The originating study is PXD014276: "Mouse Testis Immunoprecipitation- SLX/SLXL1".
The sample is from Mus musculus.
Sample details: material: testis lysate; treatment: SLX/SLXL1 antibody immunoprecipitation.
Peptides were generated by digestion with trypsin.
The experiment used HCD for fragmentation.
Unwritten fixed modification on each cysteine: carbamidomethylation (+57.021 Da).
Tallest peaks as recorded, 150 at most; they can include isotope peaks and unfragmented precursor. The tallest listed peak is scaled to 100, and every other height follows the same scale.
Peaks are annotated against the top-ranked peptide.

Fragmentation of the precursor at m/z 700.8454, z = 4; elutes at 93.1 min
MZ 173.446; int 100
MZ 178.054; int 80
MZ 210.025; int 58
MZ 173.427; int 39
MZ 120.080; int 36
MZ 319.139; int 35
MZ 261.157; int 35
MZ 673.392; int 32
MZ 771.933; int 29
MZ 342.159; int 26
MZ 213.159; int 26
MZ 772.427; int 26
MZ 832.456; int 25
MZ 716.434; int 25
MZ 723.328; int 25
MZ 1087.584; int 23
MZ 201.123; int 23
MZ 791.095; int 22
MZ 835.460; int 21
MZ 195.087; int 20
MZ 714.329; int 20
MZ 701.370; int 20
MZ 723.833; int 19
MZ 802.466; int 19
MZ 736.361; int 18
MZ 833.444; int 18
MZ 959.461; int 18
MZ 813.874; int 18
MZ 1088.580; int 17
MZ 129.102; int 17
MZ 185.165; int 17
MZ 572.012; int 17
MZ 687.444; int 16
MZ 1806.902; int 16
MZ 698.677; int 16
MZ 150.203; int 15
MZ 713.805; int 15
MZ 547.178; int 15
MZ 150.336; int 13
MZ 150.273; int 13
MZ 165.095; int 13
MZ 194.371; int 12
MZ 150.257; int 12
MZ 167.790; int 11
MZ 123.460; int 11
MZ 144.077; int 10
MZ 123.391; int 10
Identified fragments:
120.080 Imm-F
129.102 y1-18
195.087 b2
261.157 y2
342.159 b3
687.444 y6
713.805 b15-18^2
802.466 y7
Peptide: GHFLSSGSGMAHTSSPLTNEDLSLINK [0.60]; else another sequence or form [0.40]
Observed mass: 2799.352 Da